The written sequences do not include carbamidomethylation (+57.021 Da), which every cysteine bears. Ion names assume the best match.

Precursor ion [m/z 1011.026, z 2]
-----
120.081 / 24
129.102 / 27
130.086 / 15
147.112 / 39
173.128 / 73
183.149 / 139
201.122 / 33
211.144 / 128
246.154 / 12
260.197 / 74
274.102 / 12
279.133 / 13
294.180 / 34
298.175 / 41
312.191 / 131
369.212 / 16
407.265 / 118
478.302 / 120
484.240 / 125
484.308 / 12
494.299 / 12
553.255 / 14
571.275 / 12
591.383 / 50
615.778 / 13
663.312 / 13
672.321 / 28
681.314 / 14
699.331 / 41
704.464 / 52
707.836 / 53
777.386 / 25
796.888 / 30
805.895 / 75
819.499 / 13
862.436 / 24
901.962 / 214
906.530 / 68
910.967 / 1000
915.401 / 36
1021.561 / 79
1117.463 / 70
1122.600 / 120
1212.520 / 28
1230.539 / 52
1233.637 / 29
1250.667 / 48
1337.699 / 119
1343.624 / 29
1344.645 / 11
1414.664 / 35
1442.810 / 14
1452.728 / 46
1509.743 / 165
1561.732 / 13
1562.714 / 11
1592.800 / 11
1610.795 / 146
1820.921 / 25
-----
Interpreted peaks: y1 (147.112), y2 (260.197), y3 (407.265), y4 (478.302), y5 (591.383), y6 (704.464), y7 (819.499), y8 (906.530), y9 (1021.561), y10 (1122.600), y11 (1250.667), y12 (1337.699), y13 (1452.728), y14 (1509.743), y15 (1610.795), y15^2+ (805.895), y16^2+ (862.436), y17 (1820.921), y17^2+ (910.967), b2 (201.122), b3 (298.175), y1-H2O (129.102), y1-NH3 (130.086), y11-NH3 (1233.637), y15-H2O (1592.800), y15-H2O^2+ (796.888), y17-H2O^2+ (901.962), b5-H2O (494.299), a2 (173.128), internal IP-CO (183.149), internal IP (211.144), internal TGD (274.102), internal PLT-H2O (294.180), internal PLT (312.191), internal PLTG (369.212), internal PLTGD (484.240), internal PLTGDS (571.275), imm. F (120.081)
ID: SIPLTGDSQTDSDIIAFIK
Est. probability: 99%
Chemical formula: C89H145N21O32; Monoisotopic mass: 2020.0365 Da; Bond coverage: 17 of 18; From protein: Kinesin-like protein KIF6 (KIF6, Q6ZMV9); Precursor neutral mass: 2020.037 Da; Residues whose order the peaks leave open: S1-I2

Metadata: Organism: Homo sapiens. Peptides were fragmented with HCD.